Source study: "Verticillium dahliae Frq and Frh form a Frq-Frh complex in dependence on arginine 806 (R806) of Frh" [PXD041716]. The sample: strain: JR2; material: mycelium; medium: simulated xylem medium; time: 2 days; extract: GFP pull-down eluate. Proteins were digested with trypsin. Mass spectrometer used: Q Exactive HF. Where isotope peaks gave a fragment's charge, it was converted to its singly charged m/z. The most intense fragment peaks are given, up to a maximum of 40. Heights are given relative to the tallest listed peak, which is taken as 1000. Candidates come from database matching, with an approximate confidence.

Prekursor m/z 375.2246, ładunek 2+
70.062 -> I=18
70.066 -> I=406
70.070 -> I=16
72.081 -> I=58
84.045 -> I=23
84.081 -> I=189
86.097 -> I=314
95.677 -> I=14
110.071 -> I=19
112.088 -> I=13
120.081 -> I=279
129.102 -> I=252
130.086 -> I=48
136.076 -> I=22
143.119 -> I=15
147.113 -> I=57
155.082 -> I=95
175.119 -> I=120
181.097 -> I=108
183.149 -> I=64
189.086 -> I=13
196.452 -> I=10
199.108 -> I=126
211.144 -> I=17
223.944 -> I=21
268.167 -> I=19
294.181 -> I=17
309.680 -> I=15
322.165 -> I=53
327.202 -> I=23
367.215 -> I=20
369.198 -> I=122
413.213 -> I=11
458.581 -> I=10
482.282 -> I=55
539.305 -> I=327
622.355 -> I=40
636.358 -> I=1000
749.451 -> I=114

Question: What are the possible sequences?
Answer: IPGIGHR, probability 0.95

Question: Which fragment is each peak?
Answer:
70.07  immonium P
86.10  immonium L/I
110.07  immonium H
112.09  immonium R-NH3
155.08  internal-PG
175.12  y1
183.15  a2
211.14  b2
268.17  b3
369.20  y3
482.28  y4
539.31  y5
636.36  y6

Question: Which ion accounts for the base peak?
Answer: m/z 636.358 is assigned as y6, that is, the last 6 residues (PGIGHR), charge 1+.

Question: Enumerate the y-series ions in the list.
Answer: y1, y3, y4, y5 and y6.